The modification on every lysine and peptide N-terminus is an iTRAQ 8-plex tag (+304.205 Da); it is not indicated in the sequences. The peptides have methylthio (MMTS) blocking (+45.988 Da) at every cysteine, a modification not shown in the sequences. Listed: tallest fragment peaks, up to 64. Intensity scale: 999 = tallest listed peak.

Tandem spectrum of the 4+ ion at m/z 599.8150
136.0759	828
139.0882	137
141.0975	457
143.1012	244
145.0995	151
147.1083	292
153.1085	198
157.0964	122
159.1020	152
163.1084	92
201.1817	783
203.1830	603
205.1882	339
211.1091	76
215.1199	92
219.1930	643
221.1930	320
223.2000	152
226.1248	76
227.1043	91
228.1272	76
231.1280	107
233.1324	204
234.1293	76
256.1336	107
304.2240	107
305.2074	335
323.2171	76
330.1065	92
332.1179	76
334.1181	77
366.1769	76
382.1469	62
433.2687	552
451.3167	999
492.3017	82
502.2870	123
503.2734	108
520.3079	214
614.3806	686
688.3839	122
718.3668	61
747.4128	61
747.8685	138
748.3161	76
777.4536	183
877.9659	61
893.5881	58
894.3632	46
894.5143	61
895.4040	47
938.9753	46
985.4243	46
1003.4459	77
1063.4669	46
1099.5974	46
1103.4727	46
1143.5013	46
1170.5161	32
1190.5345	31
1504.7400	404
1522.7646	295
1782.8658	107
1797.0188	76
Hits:
1) QSPASPERDYSPYYK: 99%
Chemical formula: C94[13C]14H162N26[15N]2O33; Theoretical neutral mass: 2395.2269 Da; Precursor mass error: +1.6 ppm; Matched intensity: 39%; Protein match: Keratin, type I cytoskeletal 13 (KRT13, P13646); Species: Homo sapiens; Precursor neutral mass: 2395.231 Da; Residues whose order the peaks leave open: P3-A4, S5-Y10
Explained peaks:
136.0759	828 = Y immonium
139.0882	137 = ?
141.0975	457 = ?
143.1012	244 = ?
145.0995	151 = ?
147.1083	292 = ?
153.1085	198 = ?
157.0964	122 = ?
159.1020	152 = ?
163.1084	92 = ?
201.1817	783 = ?
203.1830	603 = ?
205.1882	339 = ?
211.1091	76 = ?
215.1199	92 = ?
219.1930	643 = ?
221.1930	320 = ?
223.2000	152 = ?
226.1248	76 = ?
227.1043	91 = ?
228.1272	76 = ?
231.1280	107 = ?
233.1324	204 = ?
234.1293	76 = ?
256.1336	107 = ?
304.2240	107 = ?
305.2074	335 = ?
323.2171	76 = ?
330.1065	92 = ?
332.1179	76 = ?
334.1181	77 = ?
366.1769	76 = ?
382.1469	62 = ?
433.2687	552 = b1
451.3167	999 = y1
492.3017	82 = a2
502.2870	123 = b2-18
503.2734	108 = b2-17
520.3079	214 = b2
614.3806	686 = y2
688.3839	122 = b4
718.3668	61 = b10(2+)
747.4128	61 = ?
747.8685	138 = ?
748.3161	76 = ?
777.4536	183 = y3
877.9659	61 = ?
893.5881	58 = ?
894.3632	46 = ?
894.5143	61 = ?
895.4040	47 = ?
938.9753	46 = y13(2+)
985.4243	46 = ?
1003.4459	77 = ?
1063.4669	46 = ?
1099.5974	46 = ?
1103.4727	46 = ?
1143.5013	46 = ?
1170.5161	32 = ?
1190.5345	31 = ?
1504.7400	404 = b11-18
1522.7646	295 = b11
1782.8658	107 = b13
1797.0188	76 = ?

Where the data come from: The specimen is from Homo sapiens. Recorded for this sample: strain: Calu-3; material: cells. The protease here was trypsin. Tandem mass spectra were obtained on TripleTOF 5600.